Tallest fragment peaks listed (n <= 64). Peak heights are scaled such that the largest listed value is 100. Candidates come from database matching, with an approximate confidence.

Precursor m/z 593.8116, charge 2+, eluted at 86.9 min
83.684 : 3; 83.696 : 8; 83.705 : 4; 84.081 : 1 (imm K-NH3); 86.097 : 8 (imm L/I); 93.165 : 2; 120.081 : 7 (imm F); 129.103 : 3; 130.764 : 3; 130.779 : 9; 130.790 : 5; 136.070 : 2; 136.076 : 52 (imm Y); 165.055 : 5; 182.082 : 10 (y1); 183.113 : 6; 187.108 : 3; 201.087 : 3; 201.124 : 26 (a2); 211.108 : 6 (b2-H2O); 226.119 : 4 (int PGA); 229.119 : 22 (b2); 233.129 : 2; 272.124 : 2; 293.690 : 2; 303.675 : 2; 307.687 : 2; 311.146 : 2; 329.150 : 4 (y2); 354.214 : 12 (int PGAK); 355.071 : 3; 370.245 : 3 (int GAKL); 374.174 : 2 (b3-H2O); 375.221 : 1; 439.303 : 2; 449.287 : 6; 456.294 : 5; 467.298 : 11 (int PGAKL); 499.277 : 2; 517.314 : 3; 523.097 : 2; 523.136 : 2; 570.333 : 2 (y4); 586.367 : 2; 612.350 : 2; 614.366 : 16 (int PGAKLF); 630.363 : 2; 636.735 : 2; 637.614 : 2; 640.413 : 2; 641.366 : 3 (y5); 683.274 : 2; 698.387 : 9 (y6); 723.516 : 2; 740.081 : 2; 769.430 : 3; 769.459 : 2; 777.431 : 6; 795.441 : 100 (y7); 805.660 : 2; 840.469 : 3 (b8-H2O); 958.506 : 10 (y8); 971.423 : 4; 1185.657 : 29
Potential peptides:
  EVYPGAKLFY [0.99]
Theoretical neutral mass: 1185.6070 Da | Intensity explained: 66% | Bond coverage: 7 of 9

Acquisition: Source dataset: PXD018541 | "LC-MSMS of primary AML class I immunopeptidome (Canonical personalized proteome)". The sample under study is from Homo sapiens. Experimental condition: material: xenograft tumor from NSG mouse; clinical group: acute myeloid leukemia; extract: MHC class I peptides. Which protease was used? None; the peptides were measured undigested. What were the spectra measured on? Q Exactive HF.